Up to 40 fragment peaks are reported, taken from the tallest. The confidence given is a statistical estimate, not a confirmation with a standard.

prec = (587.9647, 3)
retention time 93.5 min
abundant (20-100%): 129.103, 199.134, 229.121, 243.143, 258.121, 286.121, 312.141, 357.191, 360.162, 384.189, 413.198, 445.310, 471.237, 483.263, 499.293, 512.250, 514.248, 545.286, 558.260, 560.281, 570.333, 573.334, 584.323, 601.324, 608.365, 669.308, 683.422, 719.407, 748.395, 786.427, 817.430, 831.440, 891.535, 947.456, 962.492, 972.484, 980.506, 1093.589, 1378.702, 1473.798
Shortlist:
#1 TPNAPGMLDEQYGLKK (strong, 90%)
PTMs: none
Molecular formula: C77H124N20O25S
Theoretical neutral mass: 1760.8767 Da
Error: -2.5 ppm
Matched intensity: 27%
Backbone bonds with an ion: 4 of 15
Precursor neutral mass: 1760.872 Da
Order taken from the database: T1-A4, P5-M7, D9-Y12, G13-K16
Marked peaks: y1-H2O 129.103; y6-NH3 719.407; y8 980.506; y12 1378.702; y9 1093.589; y8-H2O 962.492; b4 384.189; y4 445.310; b7 669.308; internal PGM 286.121

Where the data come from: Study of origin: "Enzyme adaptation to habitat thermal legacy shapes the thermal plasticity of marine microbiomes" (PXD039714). Protease: trypsin. For these measurements the instrument was TripleTOF 5600.